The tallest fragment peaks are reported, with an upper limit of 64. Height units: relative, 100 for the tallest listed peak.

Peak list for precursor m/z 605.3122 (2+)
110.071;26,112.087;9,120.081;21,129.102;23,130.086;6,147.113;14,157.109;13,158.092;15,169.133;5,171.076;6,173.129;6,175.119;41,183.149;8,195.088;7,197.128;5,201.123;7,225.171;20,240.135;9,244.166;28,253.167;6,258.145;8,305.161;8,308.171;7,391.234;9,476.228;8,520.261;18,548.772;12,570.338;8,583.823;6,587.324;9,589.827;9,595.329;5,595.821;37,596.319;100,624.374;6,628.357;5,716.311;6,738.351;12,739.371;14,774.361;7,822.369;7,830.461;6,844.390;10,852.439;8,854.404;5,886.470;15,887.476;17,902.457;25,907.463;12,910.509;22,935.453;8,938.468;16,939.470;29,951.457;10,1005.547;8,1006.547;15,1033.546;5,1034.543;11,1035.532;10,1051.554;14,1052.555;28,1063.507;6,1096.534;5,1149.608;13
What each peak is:
mz,ion
110.07,immonium H
129.10,y1-H2O
130.09,y1-NH3
147.11,y1
258.15,y2-NH3
308.17,b3
520.26,y8++
548.77,y9++
822.37,b7
902.46,y7
907.46,a8
935.45,b8
1063.51,b9
1096.53,y9
ID: LGHYDTLIQK, carrying a sodium ion in place of a proton (+21.982 Da) at an undetermined site (fairly confident)
Species: Bos taurus; Precursor neutral mass: 1208.610 Da

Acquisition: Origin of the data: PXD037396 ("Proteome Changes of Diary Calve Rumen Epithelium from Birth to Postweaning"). Derived from Bos taurus. The sample: strain: Holstein; material: rumen epithelium. Proteins were digested with trypsin. Fragmentation was carried out by HCD, with Q Exactive HF as the instrument.